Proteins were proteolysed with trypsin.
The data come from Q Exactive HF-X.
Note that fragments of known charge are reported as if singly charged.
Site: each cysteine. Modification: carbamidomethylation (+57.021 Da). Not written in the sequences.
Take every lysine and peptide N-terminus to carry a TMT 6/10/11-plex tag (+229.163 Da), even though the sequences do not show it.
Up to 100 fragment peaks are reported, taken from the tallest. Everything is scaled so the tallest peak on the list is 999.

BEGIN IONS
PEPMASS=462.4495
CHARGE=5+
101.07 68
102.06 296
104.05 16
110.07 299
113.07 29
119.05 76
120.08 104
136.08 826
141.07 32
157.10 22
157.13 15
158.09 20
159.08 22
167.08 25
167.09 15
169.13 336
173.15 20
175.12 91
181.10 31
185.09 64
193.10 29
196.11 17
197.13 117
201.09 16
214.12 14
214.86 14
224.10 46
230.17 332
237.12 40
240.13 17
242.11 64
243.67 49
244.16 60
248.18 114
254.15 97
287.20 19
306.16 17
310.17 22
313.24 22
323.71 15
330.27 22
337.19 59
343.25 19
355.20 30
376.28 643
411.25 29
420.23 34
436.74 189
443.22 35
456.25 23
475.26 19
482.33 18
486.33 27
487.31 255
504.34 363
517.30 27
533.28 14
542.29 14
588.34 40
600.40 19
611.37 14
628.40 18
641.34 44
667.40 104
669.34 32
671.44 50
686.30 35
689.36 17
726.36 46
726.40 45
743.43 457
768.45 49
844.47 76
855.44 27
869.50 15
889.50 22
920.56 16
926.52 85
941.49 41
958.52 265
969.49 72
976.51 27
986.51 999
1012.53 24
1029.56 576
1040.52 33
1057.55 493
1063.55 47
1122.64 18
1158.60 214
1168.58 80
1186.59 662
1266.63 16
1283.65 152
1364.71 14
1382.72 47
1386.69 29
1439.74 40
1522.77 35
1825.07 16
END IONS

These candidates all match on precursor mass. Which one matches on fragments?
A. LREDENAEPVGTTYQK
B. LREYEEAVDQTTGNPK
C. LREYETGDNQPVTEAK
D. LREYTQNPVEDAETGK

A, peptide LREDENAEPVGTTYQK. Matched fragment ions of the b and y series: 17 for A, 3 for B, 3 for C and 3 for D.

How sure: almost certain, 99%
Ions assigned:
376.28  y1
504.34  y2
667.40  y3
768.45  y4
869.50  y5
926.52  y6
1122.64  y8
343.25  b1
628.40  b3
743.43  b4
436.74  b5++
986.51  b6
1057.55  b7
1186.59  b8
1283.65  b9
1382.72  b10
1439.74  b11
486.33  y2-H2O
487.31  y2-NH3
244.16  y2-NH3++
482.33  b2-NH3
611.37  b3-NH3
726.40  b4-NH3
855.44  b5-NH3
969.49  b6-NH3
1040.52  b7-NH3
1168.58  b8-H2O
1266.63  b9-NH3
1364.71  b10-H2O
1522.77  b12-H2O
600.40  a3
958.52  a6
1029.56  a7
1158.60  a8
141.07  internal-GT-H2O
157.10  internal-VG
159.08  internal-GT
169.13  internal-PV-CO
197.13  internal-PV
201.09  internal-AE
254.15  internal-PVG
355.20  internal-PVGT
456.25  internal-PVGTT
101.07  Q immonium
102.06  E immonium
136.08  Y immonium
230.17  tag ion